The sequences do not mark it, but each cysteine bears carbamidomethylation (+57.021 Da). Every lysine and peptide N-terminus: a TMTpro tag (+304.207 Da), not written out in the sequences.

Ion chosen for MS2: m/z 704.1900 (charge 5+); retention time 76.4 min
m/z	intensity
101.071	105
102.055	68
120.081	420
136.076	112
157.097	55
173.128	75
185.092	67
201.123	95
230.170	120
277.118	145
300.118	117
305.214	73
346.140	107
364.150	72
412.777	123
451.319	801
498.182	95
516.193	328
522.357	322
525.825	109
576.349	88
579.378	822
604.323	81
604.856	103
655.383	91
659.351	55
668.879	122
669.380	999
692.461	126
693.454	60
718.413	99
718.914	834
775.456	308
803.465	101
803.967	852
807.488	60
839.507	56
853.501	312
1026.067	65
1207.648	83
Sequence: SKPETGEVIGVFESLQPSDTDLGAK (0.99)
Mods: only the fixed ones; Formula: C137[13C]21H257N31[15N]6O51; Precursor error: -1.3 ppm; Matched intensity: 90%; Bonds covered: 15 of 24; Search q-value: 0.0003; Order taken from the database: S1-K2, P3-E4, F12-Q16, P17-T20
Ions assigned:
mz,ion
669.380,b7++
803.967,b10++
718.914,b8++
579.378,y3+
451.319,y1+
120.081,F immonium
516.193,int(PSDTD)
522.357,y2+
853.501,b11++
775.456,b9++
277.118,int(FE)
692.461,y4+
412.777,b2++
300.118,int(PSD)
525.825,b4++
346.140,int(FES-H2O)
101.071,Q immonium
604.856,b6++
201.123,int(SL)
576.349,b5++
1207.648,y9+
604.323,y9++
173.128,int(SL-CO)
305.214,tag ion
364.150,int(FES)
102.055,E immonium
185.092,int(PS)
1026.067,b14-H2O++
807.488,y5+
157.097,int(GV)
659.351,y10-H2O++

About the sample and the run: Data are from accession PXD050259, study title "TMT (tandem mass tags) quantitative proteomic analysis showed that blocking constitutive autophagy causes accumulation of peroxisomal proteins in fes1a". This one is from Arabidopsis thaliana. Experimental condition: material: seedlings; medium: MS solid medium. Digestion was done with trypsin. Instrument = Q Exactive HF; fragmentation = HCD.